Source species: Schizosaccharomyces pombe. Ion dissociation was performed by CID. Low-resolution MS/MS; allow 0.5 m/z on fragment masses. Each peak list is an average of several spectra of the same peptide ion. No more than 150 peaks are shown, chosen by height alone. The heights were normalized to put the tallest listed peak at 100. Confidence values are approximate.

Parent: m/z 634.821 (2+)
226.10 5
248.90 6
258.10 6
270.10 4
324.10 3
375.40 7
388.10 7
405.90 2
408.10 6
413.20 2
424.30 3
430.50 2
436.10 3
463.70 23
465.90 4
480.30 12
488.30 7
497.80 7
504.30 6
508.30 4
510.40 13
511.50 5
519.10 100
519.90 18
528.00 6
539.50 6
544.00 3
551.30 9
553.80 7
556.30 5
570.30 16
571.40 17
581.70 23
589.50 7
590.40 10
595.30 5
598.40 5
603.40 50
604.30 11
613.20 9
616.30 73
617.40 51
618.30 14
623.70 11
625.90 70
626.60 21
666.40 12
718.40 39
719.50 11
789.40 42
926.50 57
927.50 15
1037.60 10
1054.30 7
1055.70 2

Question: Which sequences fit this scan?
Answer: TIQHADSQVNR 0.99

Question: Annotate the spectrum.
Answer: p-H2O++ 625.90 | y8+ 926.50 | y5+ 603.40 | y7+ 789.40 | y6+ 718.40 | y8++ 463.70 | y8+ M+1 927.50 | b4+ 480.30 | b6+ 666.40 | y6+ M+1 719.50 | y5+ M+1 604.30 | y9-NH3+ 1037.60 | b5+ 551.30 | y9++ 528.00

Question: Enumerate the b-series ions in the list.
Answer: b4, b5 and b6.

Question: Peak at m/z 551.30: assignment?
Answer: The signal at m/z 551.30 is annotated b5+: the first 5 residues (TIQHA), charge 1+.

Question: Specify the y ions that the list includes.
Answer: y5, y6, y7, y8 and y9.